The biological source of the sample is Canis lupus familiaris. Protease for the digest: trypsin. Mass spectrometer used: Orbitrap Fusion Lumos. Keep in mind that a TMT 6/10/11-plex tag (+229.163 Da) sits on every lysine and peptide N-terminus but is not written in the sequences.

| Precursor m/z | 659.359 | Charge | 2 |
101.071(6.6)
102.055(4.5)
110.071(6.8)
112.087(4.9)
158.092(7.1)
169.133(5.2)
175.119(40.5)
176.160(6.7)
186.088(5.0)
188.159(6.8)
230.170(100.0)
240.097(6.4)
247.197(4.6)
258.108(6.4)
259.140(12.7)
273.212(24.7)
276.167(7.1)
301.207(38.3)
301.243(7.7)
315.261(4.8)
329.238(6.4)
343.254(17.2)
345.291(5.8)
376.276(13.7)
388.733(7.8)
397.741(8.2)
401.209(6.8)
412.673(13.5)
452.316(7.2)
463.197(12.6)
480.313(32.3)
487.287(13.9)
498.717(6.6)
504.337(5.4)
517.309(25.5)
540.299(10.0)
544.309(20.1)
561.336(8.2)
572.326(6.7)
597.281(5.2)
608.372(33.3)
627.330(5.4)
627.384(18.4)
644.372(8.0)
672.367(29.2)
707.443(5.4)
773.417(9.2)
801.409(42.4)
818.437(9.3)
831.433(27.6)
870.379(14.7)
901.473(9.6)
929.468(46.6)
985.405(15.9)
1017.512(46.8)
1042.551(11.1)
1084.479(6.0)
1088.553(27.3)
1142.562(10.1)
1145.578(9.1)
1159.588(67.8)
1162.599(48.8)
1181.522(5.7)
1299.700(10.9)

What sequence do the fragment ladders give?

The neutral mass of the precursor (m/z 659.359, 2+) is 1316.703 Da.

We read the y series from the C-terminus, starting from water plus a proton (19.018):
y1 175.119: +156.101 = R
y2 276.167: +101.048 = T
y4 517.309: +241.142 = a gap that may be L/I + Q (this step gives no order)
y(n) 831.433: +314.124 = a gap that may be Q + W (this step gives no order)
y(n) 1017.512: +186.079 = W
Last y ion to whole peptide (MH+): 300.20 = A with the terminal +229.16

Series: b; read from: N-terminus; start: a proton (1.007):
b1 301.207: +300.200 = A with the terminal +229.16
b2 487.287: +186.080 = W
b3 544.309: +57.022 = G
b4 672.367: +128.058 = Q
b5 801.409: +129.042 = E
b6 929.468: +128.059 = Q
b7 1042.551: +113.083 = L/I
Delta mass, final b ion to full peptide (MH+ minus water): 257.15 = a gap that may be R + T (this step gives no order)

The peptide that matches is AWGQEQLTR, with a calculated mass of 1316.704 Da. The masses do not tell L from I, so that choice is not read from the ladders.

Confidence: near certain, 99%
Fragment assignments: 101.071 -> immonium Q, 102.055 -> immonium E, 112.087 -> immonium R-NH3, 158.092 -> y1-NH3, 175.119 -> y1, 230.170 -> intact tag, 259.140 -> y2-NH3, 273.212 -> a1, 276.167 -> y2, 301.207 -> b1, 487.287 -> b2, 517.309 -> y4, 544.309 -> b3, 644.372 -> a4, 672.367 -> b4, 773.417 -> a5, 801.409 -> b5, 831.433 -> y7, 901.473 -> a6, 929.468 -> b6, 1017.512 -> y8, 1042.551 -> b7